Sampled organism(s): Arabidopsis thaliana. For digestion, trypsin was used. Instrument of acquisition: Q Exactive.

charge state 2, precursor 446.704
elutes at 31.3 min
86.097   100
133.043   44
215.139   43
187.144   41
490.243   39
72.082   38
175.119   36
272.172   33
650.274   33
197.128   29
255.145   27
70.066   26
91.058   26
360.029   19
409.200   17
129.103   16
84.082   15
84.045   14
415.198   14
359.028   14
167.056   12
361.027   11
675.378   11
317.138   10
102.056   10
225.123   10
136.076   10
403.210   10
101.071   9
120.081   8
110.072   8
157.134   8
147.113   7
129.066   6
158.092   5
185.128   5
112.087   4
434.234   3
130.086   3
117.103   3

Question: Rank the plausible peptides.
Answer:
  ELC[Carbamidomethyl]SMPR (confidence 0.99)

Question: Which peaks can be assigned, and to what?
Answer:
y1	175.119
y2	272.172
y3	403.210
y4	490.243
y5	650.274
y1-17	158.092
y2-17	255.145
b2-18	225.123
a1	102.056
a2	215.139
Imm-P	70.066
Imm-E-18	84.045
Imm-L/I	86.097
Imm-R-17	112.087
Imm-C(cam)	133.043